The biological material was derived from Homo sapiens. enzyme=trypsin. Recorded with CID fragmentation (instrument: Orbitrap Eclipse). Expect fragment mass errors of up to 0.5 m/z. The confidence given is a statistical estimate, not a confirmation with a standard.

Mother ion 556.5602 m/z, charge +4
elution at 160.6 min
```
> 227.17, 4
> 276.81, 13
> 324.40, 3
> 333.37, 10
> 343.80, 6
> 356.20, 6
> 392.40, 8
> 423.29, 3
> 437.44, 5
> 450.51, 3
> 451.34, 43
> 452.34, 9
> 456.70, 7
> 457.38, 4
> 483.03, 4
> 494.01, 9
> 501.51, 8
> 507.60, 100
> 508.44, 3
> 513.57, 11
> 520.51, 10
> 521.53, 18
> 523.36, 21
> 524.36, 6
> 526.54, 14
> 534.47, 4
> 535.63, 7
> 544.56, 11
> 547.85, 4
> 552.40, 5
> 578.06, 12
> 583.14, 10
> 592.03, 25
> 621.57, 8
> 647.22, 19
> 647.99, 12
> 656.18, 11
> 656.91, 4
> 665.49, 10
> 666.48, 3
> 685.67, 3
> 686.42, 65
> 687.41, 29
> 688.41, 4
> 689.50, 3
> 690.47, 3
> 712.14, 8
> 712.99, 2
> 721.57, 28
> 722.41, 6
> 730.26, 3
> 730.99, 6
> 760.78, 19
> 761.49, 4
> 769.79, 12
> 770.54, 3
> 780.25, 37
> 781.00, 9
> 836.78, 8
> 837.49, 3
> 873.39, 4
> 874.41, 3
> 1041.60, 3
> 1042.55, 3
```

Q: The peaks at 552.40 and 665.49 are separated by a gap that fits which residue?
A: The gap is 113.09, which matches leucine or isoleucine (L/I), residue mass 113.08.

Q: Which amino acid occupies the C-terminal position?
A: It is lysine (K).

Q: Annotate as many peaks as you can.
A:
m/z 276.81: y2^2
m/z 333.37: y3^2
m/z 451.34: y1
m/z 452.34: y1 13C
m/z 521.53: b6^2
m/z 523.36: b2
m/z 524.36: b2 13C
m/z 526.54: y7-H2O^2
m/z 534.47: y2-H2O
m/z 552.40: y2
m/z 578.06: b7^2
m/z 592.03: y8^2
m/z 621.57: b8^2
m/z 656.18: b9-H2O^2 or y9^2
m/z 665.49: y3
m/z 666.48: y3 13C
m/z 686.42: b3
m/z 687.41: b3 13C
m/z 769.79: y11^2
m/z 780.25: b11^2
m/z 836.78: b12^2
m/z 1041.60: b6

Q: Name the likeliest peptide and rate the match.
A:
#1 [+304.2071]-AFYPEEISSMVLTK[+304.2071]	99%